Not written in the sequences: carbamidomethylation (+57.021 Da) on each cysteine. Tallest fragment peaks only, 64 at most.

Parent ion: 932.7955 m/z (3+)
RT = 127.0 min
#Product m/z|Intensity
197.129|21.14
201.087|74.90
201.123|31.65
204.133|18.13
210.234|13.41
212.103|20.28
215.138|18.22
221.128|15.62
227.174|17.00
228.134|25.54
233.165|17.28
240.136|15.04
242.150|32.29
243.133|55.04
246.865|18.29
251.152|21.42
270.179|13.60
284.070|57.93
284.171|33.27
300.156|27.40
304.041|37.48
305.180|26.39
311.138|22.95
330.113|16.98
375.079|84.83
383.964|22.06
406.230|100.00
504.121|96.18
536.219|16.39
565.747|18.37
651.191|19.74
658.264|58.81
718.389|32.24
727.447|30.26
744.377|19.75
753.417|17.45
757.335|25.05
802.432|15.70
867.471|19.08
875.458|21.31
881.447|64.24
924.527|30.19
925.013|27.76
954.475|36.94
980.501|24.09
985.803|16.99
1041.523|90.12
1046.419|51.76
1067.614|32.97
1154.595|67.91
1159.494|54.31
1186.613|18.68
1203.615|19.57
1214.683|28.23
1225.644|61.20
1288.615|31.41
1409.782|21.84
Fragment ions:
mz,ion
204.133,y2 +GK
305.180,y3 +T
406.230,y4 +T
753.417,y7 +SFI
867.471,y8 +N
954.475,y9 +S
1041.523,y10 +S
1154.595,y11 +I
1225.644,y12 +A
658.264,b6
757.335,b7 +V
1046.419,b10 +SSD
1159.494,b11 +I
251.152,y5-H2O^2+
242.150,int(AVA)
300.156,int(EAV)
Match: NADDLEVSSDIIEAVAISSNSFITTGK - 0.99
Mods: none | Formula: C119H194N30O47 | Error: -2.4 ppm | Share of listed intensity explained: 37% | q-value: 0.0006 | Protein match: Lipopolysaccharide-responsive and beige-like anchor protein (LRBA, P50851) | Location: 1044-1070 | Organism: Homo sapiens | Observed mass: 2795.365 Da | Residues the ladder does not order: N1-E6, S8-D10, I12-V15, S21-I23, G26-K27

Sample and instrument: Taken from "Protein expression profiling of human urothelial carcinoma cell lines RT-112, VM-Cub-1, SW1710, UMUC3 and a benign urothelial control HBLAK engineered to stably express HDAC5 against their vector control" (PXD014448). Sample species: Homo sapiens. Conditions of this sample: strain: SW1710; material: cultured cells; genotype: empty vector control; health: urothelial carcinoma; medium: DMEM GlutaMAX with 10% fetal calf serum. Protease used: trypsin. The instrument in this experiment was Q Exactive; ions were fragmented by HCD.